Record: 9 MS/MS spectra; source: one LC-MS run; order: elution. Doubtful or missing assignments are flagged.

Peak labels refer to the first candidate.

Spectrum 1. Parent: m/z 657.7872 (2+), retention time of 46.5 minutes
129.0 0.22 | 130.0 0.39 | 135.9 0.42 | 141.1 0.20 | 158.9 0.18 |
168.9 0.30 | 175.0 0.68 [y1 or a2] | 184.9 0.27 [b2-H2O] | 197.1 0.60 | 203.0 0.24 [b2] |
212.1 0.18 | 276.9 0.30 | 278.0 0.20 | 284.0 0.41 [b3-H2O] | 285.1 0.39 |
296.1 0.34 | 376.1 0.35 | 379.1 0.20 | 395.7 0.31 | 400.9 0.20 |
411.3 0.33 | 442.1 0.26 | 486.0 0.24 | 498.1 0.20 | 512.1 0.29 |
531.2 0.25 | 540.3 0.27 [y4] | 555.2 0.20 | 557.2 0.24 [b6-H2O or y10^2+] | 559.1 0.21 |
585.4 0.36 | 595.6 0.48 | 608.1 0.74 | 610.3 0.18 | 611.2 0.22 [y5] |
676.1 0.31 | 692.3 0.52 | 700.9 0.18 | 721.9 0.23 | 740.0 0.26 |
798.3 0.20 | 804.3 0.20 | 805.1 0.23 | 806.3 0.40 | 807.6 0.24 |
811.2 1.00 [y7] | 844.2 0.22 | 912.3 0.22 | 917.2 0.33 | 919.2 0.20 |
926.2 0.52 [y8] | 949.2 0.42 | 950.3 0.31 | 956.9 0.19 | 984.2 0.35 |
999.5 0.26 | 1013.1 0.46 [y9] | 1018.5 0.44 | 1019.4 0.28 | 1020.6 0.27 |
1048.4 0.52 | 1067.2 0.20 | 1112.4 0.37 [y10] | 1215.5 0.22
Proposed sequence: TTVSDAEAM(ox)AM(ox)R
Confidence: secure, 99%
Formula: C50H87N15O22S2; Precursor mass error: +0.5 ppm; Bonds covered: 6 of 11; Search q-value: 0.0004; Source protein: Lytic transglycosylase domain-containing protein (H16_A0250, Q0KF19); Organism: Cupriavidus necator

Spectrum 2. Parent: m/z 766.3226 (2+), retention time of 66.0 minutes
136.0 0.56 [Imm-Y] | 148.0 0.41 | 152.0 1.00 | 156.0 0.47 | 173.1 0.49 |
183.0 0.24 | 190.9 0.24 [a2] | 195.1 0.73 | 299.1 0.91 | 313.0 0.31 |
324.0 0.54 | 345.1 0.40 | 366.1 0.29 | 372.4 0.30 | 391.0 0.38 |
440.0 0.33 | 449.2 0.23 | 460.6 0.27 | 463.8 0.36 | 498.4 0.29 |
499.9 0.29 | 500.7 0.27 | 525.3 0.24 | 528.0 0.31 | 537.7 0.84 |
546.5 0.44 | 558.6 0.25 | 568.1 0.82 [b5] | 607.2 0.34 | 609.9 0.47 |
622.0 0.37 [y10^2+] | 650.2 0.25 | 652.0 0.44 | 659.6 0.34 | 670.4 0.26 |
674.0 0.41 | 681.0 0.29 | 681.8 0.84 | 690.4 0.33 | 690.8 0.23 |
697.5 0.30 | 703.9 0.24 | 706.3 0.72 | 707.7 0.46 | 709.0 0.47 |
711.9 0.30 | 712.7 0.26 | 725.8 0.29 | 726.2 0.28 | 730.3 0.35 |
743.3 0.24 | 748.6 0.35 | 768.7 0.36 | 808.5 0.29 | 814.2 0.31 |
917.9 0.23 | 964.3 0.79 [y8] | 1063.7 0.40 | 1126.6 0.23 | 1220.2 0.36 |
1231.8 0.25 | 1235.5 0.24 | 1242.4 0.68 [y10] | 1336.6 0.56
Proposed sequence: M(ox)AADYPEYAEEAR
Confidence: uncertain, 60%

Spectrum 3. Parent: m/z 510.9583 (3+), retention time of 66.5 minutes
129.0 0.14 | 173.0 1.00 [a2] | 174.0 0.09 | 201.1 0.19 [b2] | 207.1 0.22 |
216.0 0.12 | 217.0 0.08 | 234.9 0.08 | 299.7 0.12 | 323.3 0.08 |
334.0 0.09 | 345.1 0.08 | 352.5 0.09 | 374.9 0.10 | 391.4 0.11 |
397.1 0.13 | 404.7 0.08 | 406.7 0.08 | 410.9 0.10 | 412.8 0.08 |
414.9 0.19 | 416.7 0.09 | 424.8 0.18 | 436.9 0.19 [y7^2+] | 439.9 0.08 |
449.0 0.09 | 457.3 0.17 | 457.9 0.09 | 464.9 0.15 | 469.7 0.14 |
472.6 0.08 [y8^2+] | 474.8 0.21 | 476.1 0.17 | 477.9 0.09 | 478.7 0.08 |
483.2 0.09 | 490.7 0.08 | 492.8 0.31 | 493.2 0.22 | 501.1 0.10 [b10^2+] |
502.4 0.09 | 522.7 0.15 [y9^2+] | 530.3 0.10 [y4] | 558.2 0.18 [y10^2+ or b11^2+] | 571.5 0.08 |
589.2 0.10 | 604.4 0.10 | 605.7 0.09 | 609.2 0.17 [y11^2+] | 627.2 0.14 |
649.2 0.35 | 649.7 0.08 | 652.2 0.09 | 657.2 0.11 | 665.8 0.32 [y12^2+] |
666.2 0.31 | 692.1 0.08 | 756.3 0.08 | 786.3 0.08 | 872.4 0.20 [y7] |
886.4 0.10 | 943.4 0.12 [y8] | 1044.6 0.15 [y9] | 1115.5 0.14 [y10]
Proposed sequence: TVNTATATQLINKR
Confidence: secure, 99%
Formula: C64H115N21O22; Precursor mass error: +0.3 ppm; Bonds covered: 7 of 13; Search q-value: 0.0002; Source protein: Rhodanese-like domain-containing protein (H16_A0333, Q0KET7); Organism: Cupriavidus necator

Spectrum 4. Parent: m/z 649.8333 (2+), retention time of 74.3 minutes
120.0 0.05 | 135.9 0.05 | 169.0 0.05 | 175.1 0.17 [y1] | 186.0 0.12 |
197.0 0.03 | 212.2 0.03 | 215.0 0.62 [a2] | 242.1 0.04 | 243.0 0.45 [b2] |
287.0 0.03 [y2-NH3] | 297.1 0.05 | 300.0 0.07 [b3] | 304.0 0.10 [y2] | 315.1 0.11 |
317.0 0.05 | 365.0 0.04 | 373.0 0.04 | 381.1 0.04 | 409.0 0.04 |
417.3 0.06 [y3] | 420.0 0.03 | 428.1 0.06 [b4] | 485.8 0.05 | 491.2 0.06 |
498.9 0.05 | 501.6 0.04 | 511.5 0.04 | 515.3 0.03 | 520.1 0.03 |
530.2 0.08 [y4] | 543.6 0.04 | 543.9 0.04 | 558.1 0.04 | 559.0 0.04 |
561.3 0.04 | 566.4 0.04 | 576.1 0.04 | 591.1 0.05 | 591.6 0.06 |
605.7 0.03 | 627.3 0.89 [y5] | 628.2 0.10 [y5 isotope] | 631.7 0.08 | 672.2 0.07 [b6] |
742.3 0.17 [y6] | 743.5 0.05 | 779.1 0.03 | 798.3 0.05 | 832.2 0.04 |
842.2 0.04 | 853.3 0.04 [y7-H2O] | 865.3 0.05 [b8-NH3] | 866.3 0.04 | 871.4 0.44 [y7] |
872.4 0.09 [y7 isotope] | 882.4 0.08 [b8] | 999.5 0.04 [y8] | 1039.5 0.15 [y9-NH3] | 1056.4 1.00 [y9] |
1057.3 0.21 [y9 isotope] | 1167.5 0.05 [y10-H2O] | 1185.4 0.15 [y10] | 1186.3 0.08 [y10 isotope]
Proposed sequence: IEGQEDPLLER
Confidence: secure, 99%
Formula: C55H91N15O21; Precursor mass error: +0.5 ppm; Bonds covered: 10 of 10; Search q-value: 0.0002; Source protein: ABC-type transporter, periplasmic component: FeTfamily (H16_A0759, Q0KDL4); Organism: Cupriavidus necator

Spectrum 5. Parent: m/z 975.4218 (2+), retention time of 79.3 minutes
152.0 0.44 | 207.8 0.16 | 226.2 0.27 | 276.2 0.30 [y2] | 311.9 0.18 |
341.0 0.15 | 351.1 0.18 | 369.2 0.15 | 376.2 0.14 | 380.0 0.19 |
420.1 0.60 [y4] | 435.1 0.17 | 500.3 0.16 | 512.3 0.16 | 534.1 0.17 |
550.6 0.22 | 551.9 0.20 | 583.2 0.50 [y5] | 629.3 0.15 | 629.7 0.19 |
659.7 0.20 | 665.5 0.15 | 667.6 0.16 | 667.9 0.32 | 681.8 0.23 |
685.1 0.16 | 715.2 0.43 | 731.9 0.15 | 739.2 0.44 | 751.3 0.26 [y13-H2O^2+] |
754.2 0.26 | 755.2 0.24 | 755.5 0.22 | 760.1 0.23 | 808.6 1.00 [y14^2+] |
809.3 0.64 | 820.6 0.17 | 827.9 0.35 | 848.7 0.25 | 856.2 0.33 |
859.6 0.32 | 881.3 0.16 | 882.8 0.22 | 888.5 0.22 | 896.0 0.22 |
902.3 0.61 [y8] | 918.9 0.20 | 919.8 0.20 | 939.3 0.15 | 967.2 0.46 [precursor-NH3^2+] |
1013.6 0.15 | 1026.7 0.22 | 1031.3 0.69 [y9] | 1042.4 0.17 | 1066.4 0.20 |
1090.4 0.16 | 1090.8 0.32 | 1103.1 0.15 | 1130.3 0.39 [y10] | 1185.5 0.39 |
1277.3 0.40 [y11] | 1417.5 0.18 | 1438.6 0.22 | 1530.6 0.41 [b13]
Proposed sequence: FADPQNM(ox)VEM(ox)ATYGSTR
Confidence: secure, 99%
Formula: C81H124N22O30S2; Precursor mass error: -0.2 ppm; Bonds covered: 8 of 16; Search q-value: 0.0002; Source protein: FdhF/YdeP family oxidoreductase (cbbB, Q0K1F2); Organism: Cupriavidus necator

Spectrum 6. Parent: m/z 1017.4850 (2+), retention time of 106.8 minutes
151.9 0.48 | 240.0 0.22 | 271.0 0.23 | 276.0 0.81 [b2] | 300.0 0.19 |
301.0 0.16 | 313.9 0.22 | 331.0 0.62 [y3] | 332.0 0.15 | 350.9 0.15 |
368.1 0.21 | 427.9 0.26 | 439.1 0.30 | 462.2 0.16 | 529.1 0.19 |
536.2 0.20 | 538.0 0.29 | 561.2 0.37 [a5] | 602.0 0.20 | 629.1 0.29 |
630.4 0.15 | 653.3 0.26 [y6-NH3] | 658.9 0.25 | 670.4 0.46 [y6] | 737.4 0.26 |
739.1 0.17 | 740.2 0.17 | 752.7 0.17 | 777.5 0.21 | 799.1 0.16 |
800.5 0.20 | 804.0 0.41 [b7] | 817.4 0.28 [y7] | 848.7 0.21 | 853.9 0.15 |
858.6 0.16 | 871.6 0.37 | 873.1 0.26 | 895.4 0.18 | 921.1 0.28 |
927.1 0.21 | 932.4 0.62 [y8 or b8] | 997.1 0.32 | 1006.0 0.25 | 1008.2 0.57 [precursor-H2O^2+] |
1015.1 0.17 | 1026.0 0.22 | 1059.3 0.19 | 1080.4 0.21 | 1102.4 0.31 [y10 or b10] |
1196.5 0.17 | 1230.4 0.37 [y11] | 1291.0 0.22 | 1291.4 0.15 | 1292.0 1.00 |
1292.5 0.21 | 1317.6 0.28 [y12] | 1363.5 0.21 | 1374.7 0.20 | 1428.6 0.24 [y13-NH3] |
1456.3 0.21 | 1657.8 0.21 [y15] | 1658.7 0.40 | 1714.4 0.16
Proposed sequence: M(ox)QTPDQSQGIDFPLEGVR
Confidence: secure, 99%
Formula: C86H136N24O31S; Precursor mass error: +1.5 ppm; Bonds covered: 7 of 17; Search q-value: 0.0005; Source protein: CoA transferase (H16_B1449, Q0K187); Organism: Cupriavidus necator

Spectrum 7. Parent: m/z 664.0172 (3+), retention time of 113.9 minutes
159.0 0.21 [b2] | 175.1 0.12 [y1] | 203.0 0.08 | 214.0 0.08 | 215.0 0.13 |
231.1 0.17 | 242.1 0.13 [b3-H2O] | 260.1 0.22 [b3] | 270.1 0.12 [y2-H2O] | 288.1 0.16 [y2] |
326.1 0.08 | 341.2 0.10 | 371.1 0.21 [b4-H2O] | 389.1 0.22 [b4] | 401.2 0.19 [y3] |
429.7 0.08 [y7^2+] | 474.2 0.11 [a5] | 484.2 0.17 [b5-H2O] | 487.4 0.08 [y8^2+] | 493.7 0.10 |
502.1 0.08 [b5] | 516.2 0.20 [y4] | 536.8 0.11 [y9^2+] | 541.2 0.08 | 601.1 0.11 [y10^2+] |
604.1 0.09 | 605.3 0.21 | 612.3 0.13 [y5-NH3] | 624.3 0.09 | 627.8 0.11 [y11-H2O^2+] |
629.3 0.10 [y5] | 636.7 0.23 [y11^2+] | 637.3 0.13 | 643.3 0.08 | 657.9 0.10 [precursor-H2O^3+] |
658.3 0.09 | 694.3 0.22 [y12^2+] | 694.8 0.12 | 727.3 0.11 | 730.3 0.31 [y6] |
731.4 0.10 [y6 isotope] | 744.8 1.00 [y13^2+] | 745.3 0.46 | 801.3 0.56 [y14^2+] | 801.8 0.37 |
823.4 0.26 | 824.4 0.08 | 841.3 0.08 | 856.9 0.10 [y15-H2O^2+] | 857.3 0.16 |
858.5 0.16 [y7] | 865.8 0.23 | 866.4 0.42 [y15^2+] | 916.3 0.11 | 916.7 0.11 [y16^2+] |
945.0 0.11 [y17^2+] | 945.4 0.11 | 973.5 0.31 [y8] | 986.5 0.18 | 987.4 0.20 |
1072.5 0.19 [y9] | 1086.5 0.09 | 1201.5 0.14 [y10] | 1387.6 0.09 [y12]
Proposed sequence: TGTEITDAEVDKTIDILR
Confidence: secure, 99%
Formula: C84H144N22O33; Precursor mass error: +1.6 ppm; Bonds covered: 17 of 17; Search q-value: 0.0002; Source protein: Trigger factor (tig, Q0KBK5); Organism: Cupriavidus necator

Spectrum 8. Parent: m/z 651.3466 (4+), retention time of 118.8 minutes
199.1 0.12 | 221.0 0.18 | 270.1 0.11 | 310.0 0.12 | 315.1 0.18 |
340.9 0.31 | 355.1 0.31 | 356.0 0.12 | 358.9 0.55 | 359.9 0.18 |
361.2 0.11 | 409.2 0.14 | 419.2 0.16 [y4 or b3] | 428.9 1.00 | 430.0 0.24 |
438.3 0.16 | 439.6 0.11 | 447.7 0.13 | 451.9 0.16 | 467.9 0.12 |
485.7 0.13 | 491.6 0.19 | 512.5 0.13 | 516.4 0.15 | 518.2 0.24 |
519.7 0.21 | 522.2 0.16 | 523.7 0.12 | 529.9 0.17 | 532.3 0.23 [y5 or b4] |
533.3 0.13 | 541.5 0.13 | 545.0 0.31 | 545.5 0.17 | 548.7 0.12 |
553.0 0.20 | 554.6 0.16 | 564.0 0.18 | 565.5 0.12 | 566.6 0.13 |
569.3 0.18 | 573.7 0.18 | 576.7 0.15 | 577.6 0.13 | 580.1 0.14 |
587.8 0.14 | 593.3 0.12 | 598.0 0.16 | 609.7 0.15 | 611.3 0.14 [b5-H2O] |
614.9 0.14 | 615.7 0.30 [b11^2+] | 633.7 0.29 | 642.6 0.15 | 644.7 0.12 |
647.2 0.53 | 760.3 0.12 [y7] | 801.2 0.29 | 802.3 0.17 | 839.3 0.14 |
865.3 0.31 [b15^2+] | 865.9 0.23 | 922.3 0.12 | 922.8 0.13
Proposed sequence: DRFLPVGPLHPENEQLIDISGQK
Confidence: probable, 90%
Formula: C116H184N32O36; Precursor mass error: +0.8 ppm; Bonds covered: 3 of 22; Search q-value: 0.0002; Source protein: Nitrous-oxide reductase (nosZ, Q59105); Organism: Cupriavidus necator

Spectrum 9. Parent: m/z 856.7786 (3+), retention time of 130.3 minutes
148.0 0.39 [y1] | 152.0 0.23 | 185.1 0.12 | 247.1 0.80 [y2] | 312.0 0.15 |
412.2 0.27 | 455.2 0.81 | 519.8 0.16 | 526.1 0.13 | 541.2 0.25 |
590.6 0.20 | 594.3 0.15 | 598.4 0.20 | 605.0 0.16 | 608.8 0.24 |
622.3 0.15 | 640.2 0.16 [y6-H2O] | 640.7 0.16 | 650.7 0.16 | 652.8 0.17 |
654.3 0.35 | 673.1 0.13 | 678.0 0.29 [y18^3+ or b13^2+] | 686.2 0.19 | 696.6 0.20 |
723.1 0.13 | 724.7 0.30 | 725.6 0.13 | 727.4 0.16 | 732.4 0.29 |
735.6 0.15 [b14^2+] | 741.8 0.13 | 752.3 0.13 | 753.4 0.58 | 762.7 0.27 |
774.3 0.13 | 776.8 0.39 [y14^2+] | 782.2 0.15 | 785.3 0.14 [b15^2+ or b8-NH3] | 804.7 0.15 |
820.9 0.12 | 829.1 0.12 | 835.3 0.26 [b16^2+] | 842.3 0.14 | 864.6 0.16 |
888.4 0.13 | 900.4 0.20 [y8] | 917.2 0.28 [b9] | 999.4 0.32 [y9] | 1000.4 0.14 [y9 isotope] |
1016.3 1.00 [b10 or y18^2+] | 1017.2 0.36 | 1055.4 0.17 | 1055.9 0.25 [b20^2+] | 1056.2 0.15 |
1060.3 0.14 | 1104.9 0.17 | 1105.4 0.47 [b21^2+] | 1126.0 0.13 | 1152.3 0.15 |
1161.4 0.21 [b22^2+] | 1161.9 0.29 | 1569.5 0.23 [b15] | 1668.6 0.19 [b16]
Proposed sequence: TGSSGFHQDVPLEDVVIEKAVIVE
Confidence: probable, 90%
Formula: C114H182N28O39; Precursor mass error: +0.8 ppm; Bonds covered: 9 of 23; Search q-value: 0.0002; Source protein: Peptidyl-prolyl cis-trans isomerase (ppiB, Q0KCB2); Organism: Cupriavidus necator

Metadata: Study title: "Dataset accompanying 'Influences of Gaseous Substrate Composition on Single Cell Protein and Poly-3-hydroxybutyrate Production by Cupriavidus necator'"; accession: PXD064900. The sample derives from Cupriavidus necator H16. Recorded for this sample: strain: H16 (ATCC 17699); material: cell pellet; medium: defined minimal medium DSM 55 modified. Digestion enzyme: trypsin. Acquisition instrument: Orbitrap Fusion Lumos. MS2 resolution: low (0.5 m/z tolerance).